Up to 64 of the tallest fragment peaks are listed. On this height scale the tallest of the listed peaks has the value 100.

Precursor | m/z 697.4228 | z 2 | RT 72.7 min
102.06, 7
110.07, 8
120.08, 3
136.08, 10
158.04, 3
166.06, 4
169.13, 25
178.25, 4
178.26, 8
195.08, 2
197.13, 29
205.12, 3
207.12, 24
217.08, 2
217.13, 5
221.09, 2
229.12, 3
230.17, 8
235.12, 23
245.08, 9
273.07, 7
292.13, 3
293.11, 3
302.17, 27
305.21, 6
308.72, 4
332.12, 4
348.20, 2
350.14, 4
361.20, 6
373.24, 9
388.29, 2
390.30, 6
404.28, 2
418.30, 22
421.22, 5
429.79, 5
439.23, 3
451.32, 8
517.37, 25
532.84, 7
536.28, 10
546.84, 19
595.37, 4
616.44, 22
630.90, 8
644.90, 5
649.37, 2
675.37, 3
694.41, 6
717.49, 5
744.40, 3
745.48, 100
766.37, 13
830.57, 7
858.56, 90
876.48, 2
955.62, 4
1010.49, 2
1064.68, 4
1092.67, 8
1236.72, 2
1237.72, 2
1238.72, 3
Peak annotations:
- 102.06: immonium E
- 110.07: immonium H
- 169.13: internal PV-CO
- 197.13: internal PV
- 205.12: y2+
- 207.12: internal PH-CO
- 229.12: internal VE
- 235.12: internal PH
- 302.17: y3+
- 305.21: whole tag
- 348.20: internal LPH
- 390.30: a1+
- 418.30: b1+
- 421.22: y4-H2O+
- 439.23: y4+
- 517.37: b2+
- 536.28: y5+
- 546.84: b7++
- 595.37: b8++
- 616.44: b3+
- 644.90: b9++
- 649.37: y6+
- 717.49: a4+
- 745.48: b4+
- 830.57: a5+
- 858.56: b5+
- 955.62: b6+
- 1064.68: a7+
- 1092.67: b7+
Assignment: [TMTpro]-LVVELPHPVS
P(correct): 0.99
Not ruled out: none
Modified residues: a TMTpro tag on the N-terminus
Monoisotopic mass: 1392.8301 Da
Mass error: +0.6 ppm
Share of listed intensity explained: 75%
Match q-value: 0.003
Organism: Mus musculus
Observed mass: 1392.831 Da
Termini: one end was not made by the enzyme
Residues the ladder does not order: none

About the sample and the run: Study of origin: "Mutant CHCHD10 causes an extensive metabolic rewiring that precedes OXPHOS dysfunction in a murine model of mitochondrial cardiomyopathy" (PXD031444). The sample analysed here came from Mus musculus. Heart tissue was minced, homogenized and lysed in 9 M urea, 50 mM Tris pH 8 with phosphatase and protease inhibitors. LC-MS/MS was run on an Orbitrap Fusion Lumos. The digestion used trypsin. Measured on Orbitrap Fusion Lumos (HCD).